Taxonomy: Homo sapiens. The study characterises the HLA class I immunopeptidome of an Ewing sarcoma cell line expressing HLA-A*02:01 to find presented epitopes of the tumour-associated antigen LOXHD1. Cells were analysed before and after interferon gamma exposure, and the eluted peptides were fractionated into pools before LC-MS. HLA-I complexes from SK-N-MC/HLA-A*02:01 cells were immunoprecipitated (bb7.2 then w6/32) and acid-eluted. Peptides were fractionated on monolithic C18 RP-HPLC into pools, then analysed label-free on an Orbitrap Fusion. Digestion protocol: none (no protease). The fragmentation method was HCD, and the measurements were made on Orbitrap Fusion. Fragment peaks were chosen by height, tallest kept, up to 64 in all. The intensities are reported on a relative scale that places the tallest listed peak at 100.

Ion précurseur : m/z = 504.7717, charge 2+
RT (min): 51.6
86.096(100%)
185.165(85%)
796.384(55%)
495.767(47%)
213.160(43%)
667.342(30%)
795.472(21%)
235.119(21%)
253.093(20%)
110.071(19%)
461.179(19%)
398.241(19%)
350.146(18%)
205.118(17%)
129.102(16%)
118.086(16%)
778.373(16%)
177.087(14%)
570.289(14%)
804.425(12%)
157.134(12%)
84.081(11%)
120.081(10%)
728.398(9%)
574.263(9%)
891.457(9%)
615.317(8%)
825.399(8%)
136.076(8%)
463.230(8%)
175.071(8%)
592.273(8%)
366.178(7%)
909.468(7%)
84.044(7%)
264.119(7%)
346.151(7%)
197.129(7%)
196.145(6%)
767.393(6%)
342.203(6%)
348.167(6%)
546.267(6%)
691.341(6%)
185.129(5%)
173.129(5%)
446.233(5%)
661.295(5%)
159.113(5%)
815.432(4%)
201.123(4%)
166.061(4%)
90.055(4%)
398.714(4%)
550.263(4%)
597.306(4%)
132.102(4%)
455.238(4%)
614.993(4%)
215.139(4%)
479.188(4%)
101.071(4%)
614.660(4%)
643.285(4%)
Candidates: {"VIEPHDISV": "99%"}
Theoretical neutral mass: 1007.5288 Da
Explained intensity: 68%
Backbone bonds with an ion: 7 of 8
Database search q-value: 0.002
Protein match: Protein virilizer homolog (VIRMA, Q69YN4)
Residues: 1131-1139
Organism: Homo sapiens
Neutral mass: 1007.529 Da
Order not fixed by the main ion series: H5-D6
Assigned peaks:
* 118.086 = y1
* 205.118 = y2
* 570.289 = y5
* 667.342 = y6
* 796.384 = y7
* 909.468 = y8
* 455.238 = y8^2
* 213.160 = b2
* 342.203 = b3
* 691.341 = b6
* 804.425 = b7
* 891.457 = b8
* 446.233 = b8^2
* 778.373 = y7-H2O
* 185.165 = a2
* 495.767 = precursor-H2O^2
* 173.129 = int(IS-CO)
* 201.123 = int(IS)
* 235.119 = int(PH)
* 253.093 = int(HD)
* 350.146 = int(PHD)
* 366.178 = int(HDI)
* 463.230 = int(PHDI)
* 479.188 = int(EPHD)
* 550.263 = int(PHDIS)
* 84.044 = imm E-H2O
* 86.096 = imm L/I
* 110.071 = imm H